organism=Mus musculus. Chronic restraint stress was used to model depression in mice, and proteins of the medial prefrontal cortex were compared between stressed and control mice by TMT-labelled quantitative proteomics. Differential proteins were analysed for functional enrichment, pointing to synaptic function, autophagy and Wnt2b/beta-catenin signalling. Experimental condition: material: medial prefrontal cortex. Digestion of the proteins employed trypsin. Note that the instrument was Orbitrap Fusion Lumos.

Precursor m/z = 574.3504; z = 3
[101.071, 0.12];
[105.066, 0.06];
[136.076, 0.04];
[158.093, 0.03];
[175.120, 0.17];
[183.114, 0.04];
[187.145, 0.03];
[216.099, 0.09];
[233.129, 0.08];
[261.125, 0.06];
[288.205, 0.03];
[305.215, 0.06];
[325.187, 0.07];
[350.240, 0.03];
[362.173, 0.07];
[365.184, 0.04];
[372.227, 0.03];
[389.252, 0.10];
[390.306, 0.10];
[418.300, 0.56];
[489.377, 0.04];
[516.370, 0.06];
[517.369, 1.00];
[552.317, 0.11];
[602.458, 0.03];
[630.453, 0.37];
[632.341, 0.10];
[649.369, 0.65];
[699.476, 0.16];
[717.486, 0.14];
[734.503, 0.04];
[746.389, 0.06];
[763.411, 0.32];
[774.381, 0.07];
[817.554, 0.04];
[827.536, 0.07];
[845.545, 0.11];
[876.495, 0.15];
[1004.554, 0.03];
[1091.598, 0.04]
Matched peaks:
- Q immonium, 101.071
- Y immonium, 136.076
- y1-NH3, 158.093
- y1, 175.120
- internal-SQ, 216.099
- internal-PY-CO, 233.129
- internal-PY, 261.125
- y2, 288.205
- whole tag, 305.215
- y5^2, 325.187
- internal-PYT, 362.173
- y3-NH3, 372.227
- y3, 389.252
- a1, 390.306
- b1, 418.300
- a2, 489.377
- b2, 517.369
- y4, 552.317
- a3, 602.458
- b3, 630.453
- y5-NH3, 632.341
- y5, 649.369
- b4-H2O, 699.476
- b4, 717.486
- y6-NH3, 746.389
- y6, 763.411
- a5, 817.554
- b5-H2O, 827.536
- b5, 845.545
- y7, 876.495
- y8, 1004.554
- y9, 1091.598
Peptide matches:
* [+304.2071]-IVISQLNPYTLR | 99%
Elemental formula: C73[13C]7H134N18[15N]2O21
Calculated mass: 1720.0208 Da
Precursor mass error: +5.0 ppm
Observed mass: 1720.029 Da